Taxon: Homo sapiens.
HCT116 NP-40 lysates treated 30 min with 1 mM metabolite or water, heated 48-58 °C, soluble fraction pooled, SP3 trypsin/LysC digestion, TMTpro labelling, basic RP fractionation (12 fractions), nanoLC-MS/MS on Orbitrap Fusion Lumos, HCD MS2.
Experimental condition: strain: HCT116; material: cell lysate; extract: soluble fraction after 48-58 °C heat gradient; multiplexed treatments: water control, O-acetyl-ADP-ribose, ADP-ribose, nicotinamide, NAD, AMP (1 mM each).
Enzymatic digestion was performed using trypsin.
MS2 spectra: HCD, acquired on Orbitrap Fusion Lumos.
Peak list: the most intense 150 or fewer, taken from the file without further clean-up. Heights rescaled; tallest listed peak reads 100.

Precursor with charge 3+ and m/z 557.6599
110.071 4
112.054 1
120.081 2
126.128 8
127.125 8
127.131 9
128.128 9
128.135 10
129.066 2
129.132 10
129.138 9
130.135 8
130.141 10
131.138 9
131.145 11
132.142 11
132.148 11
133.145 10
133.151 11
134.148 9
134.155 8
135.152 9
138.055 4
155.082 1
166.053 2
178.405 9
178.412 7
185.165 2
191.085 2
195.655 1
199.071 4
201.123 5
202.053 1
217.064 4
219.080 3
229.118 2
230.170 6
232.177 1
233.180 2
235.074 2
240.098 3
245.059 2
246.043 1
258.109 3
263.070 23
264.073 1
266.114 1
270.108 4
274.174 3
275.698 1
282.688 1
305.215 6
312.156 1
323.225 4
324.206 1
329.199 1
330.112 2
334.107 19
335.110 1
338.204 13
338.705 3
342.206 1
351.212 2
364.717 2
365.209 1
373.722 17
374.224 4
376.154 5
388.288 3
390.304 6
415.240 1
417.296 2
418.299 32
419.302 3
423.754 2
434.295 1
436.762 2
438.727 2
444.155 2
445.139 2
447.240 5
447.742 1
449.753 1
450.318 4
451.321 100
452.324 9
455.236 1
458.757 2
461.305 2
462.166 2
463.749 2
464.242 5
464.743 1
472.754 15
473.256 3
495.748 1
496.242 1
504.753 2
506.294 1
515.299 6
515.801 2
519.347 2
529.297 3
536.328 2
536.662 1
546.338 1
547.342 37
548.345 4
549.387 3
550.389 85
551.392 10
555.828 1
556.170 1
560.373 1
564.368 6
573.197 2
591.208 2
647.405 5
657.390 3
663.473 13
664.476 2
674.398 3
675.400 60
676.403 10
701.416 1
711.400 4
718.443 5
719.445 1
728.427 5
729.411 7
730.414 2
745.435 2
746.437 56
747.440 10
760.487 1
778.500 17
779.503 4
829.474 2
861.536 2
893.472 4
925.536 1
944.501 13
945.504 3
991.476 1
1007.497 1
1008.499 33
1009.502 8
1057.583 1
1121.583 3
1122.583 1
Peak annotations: 451.321 -> y1 +K(tmtpro); 550.389 -> y2 +V; 275.698 -> y2^2+; 663.473 -> y3 +L; 778.500 -> y4 +D; 925.536 -> y5 +M(ox); 418.299 -> b1 +(tmtpro)-I; 547.342 -> b2 +E; 675.400 -> b3 +Q; 746.437 -> b4 +A; 893.472 -> b5 +M(ox); 1008.499 -> b6 +D; 1121.583 -> b7 +L; 434.295 -> y1-NH3; 760.487 -> y4-H2O; 861.536 -> y5-CH4SO; 657.390 -> b3-H2O; 728.427 -> b4-H2O; 729.411 -> b4-NH3; 829.474 -> b5-CH4SO; 944.501 -> b6-CH4SO; 991.476 -> b6-NH3; 1057.583 -> b7-CH4SO; 390.304 -> a1; 519.347 -> a2; 647.405 -> a3; 718.443 -> a4; 536.328 -> precursor-CH4SO^3+; 191.085 -> int AM(ox)-CO; 201.123 -> int DL-CO; 219.080 -> int AM(ox); 229.118 -> int DL; 235.074 -> int M(ox)D-CO; 240.098 -> int EQ-H2O; 258.109 -> int EQ; 263.070 -> int M(ox)D; 334.107 -> int AM(ox)D; 376.154 -> int M(ox)DL; 462.166 -> int QAM(ox)D; 305.215 -> intact tag; 126.128 -> reporter; 127.125 -> reporter; 127.131 -> reporter; 128.128 -> reporter; 128.135 -> reporter; 129.132 -> reporter; 129.138 -> reporter; 130.135 -> reporter; 130.141 -> reporter; 131.138 -> reporter; 131.145 -> reporter; 132.142 -> reporter; 132.148 -> reporter; 133.145 -> reporter; 133.151 -> reporter; 134.148 -> reporter; 134.155 -> reporter; 135.152 -> reporter; 264.073 -> int M(ox)D iso1; 335.110 -> int AM(ox)D iso1; 419.302 -> b1 iso1; 452.324 -> y1 iso1; 536.662 -> precursor-CH4SO^3+ iso1; 548.345 -> b2 iso1; 551.392 -> y2 iso1; 664.476 -> y3 iso1; 676.403 -> b3 iso1; 719.445 -> a4 iso1; 730.414 -> b4-NH3 iso1; 747.440 -> b4 iso1; 779.503 -> y4 iso1; 945.504 -> b6-CH4SO iso1; 1009.502 -> b6 iso1; 1122.583 -> b7 iso1
Interpretation: (tmtpro)-IEQAM(ox)DLVK(tmtpro) (very high)
Elemental formula: C61[13C]14H129N13[15N]4O22S | Calculated mass: 1669.9570 Da | Share of listed intensity explained: 79% | Bond coverage: 8 of 8 | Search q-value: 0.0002 | Measured neutral mass: 1669.958 Da | Order not fixed by the main ion series: none